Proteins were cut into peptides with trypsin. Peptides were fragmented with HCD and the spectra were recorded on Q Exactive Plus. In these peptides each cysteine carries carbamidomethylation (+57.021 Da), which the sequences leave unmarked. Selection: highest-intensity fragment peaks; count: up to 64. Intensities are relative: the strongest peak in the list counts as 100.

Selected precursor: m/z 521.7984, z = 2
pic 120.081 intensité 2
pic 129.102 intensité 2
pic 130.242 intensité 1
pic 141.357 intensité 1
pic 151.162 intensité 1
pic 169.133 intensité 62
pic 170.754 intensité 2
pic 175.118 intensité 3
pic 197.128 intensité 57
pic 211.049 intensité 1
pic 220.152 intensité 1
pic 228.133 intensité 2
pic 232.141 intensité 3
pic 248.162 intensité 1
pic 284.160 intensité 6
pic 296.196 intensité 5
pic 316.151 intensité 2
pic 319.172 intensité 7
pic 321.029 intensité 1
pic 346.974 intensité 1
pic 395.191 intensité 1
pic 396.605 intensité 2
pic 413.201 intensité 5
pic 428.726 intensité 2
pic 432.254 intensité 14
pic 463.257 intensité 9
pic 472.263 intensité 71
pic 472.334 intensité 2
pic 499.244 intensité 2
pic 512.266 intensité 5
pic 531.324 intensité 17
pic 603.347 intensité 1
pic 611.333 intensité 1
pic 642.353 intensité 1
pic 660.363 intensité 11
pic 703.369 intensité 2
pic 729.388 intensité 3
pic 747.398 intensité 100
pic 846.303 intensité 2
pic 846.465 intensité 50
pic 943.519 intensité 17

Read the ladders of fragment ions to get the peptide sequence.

The precursor appears at m/z 521.7984 with charge 2+; its neutral mass is 1041.582 Da.

Reading from the C-terminal end, the y series starts at water plus a proton (19.018):
y1 175.118: +156.100 = R
y2 232.141: +57.023 = G
y3 319.172: +87.031 = S
y4 432.254: +113.082 = L/I
y5 531.324: +99.070 = V
y6 660.363: +129.039 = E
y7 747.398: +87.035 = S
y8 846.465: +99.067 = V
y9 943.519: +97.054 = P
Mass difference, last y ion to MH+: 99.07 = V

b series, reading in from the N-terminus, initial value a proton (1.007):
b2 197.128: +196.121 = a gap, perhaps P + V
b3 296.196: +99.068 = V
b5 512.266: +216.070 = a gap, perhaps D + T, or E + S
b6 611.333: +99.067 = V

Result: VPVSEVLSGR, 1041.582 Da (calculated). Telling L from I takes more than these masses.

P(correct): 99%
Peaks accounted for: 175.118 y1+, 232.141 y2+, 319.172 y3+, 432.254 y4+, 531.324 y5+, 660.363 y6+, 747.398 y7+, 846.465 y8+, 943.519 y9+, 472.263 y9++, 197.128 b2+, 296.196 b3+, 512.266 b5+, 611.333 b6+, 642.353 y6-H2O+, 729.388 y7-H2O+, 463.257 y9-H2O++, 169.133 a2+, 284.160 internal PVS, 316.151 internal VSE, 413.201 internal PVSE